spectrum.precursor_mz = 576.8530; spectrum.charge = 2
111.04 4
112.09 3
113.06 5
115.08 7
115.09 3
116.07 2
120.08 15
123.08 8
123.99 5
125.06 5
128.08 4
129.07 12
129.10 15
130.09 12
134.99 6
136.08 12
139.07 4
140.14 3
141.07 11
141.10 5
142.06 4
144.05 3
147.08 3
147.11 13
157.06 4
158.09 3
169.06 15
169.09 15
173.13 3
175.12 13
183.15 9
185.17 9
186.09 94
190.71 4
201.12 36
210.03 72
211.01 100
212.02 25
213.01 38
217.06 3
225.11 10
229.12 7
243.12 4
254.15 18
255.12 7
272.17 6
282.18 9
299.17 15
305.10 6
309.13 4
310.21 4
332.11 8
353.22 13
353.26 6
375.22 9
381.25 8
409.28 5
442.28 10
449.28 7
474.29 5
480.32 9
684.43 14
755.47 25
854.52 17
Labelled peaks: 129.10 [y1-H2O], 130.09 [y1-NH3], 147.11 [y1], 158.09 [a2], 169.06 [b2-NH3], 186.09 [b2], 282.18 [internal API], 299.17 [b3], 310.21 [internal PIV], 375.22 [y3], 381.25 [internal LVAP], 409.28 [internal PIVV], 474.29 [y4], 684.43 [y6], 755.47 [y7], 854.52 [y8]
Match: ANLVAPIVVEK - very strong
Formula: C53H93N13O15
Precursor mass error: +0.0 ppm
Bonds covered: 7 of 10
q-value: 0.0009
Measured neutral mass: 1151.691 Da

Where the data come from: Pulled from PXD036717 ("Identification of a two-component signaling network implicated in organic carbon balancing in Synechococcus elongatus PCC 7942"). The sample under study is from Synechococcus elongatus PCC 7942 = FACHB-805. Proteins were subjected to digestion with trypsin. The measurements were made on Q Exactive. Charge deconvolution was applied to those fragments whose charge was readable.